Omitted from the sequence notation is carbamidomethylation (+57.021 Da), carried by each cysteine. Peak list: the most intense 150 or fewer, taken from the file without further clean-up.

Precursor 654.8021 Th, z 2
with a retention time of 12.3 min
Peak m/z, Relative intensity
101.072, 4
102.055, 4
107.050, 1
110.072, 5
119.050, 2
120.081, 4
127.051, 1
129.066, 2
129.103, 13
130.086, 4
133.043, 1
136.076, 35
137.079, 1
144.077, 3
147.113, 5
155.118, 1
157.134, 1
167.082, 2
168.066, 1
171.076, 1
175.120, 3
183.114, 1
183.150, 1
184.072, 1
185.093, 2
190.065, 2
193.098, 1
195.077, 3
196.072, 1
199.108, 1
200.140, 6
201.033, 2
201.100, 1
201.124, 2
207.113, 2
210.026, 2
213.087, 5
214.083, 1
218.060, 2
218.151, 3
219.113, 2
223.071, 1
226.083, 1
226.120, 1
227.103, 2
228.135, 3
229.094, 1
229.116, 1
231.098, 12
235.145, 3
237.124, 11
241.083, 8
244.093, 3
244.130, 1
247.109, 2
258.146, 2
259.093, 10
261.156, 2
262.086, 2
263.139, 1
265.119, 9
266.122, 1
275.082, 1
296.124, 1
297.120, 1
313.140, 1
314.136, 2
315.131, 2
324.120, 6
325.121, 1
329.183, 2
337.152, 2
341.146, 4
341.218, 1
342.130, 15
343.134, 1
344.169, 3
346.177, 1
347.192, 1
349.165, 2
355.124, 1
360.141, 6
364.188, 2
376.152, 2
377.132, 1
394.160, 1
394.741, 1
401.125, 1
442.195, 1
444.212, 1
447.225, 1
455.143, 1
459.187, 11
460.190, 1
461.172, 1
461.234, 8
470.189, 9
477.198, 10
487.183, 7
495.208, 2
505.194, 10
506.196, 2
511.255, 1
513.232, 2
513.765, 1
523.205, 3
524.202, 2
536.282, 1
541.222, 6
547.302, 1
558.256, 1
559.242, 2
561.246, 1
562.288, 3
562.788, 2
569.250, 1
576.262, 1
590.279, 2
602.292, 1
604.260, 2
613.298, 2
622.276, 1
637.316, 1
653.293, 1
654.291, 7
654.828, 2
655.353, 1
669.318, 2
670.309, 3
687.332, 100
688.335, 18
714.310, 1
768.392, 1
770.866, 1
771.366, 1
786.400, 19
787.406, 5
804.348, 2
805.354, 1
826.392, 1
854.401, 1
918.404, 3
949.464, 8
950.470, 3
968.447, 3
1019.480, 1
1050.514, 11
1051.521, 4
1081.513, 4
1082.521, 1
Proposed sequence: EETYVPENEAK
Match probability: 99%
Theoretical neutral mass: 1307.5881 Da
Mass error: +1.2 ppm
Explained intensity: 69%
Bonds covered: 9 of 10
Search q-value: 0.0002
Source protein: methionine--tRNA ligase (PF3D7_1034900, Q8IJ60)
Residues: 350-360
Protein's organism: Plasmodium falciparum
Stretches of unproven order: none
Interpreted peaks:
147.113 y1
218.151 y2
347.192 y3
461.234 y4
590.279 y5
687.332 y6
344.169 y6²⁺
786.400 y7
949.464 y8
1050.514 y9
259.093 b2
360.141 b3
523.205 b4
622.276 b5
129.103 y1-H2O
130.086 y1-NH3
200.140 y2-H2O
201.124 y2-NH3
329.183 y3-H2O
444.212 y4-NH3
669.318 y6-H2O
670.309 y6-NH3
768.392 y7-H2O
241.083 b2-H2O
342.130 b3-H2O
505.194 b4-H2O
604.260 b5-H2O
102.055 a1
231.098 a2
495.208 a4
199.108 internal-PE-CO
226.083 internal-EN-H2O
227.103 internal-PE
235.145 internal-YV-CO
237.124 internal-TY-CO
244.093 internal-EN
247.109 internal-TY-H2O
263.139 internal-YV
265.119 internal-TY
297.120 internal-NEA-H2O
315.131 internal-NEA
341.146 internal-PEN
346.177 internal-TYV-H2O
364.188 internal-TYV
376.152 internal-ETY-H2O
394.160 internal-ETY
470.189 internal-PENE
136.076 imm. Y
137.079 imm. Y+i
266.122 internal-TY+i
343.134 b3-H2O+i
506.196 b4-H2O+i
688.335 y6+i
787.406 y7+i
950.470 y8+i
1051.521 y9+i

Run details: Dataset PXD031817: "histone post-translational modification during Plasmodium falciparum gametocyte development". Biological source: Plasmodium falciparum 3D7. Sample details: strain: 3D7; material: gametocytes; extract: acid-extracted histones, in-gel digest. Peptides were produced with trypsin as the protease. Spectrometer: Q Exactive Plus.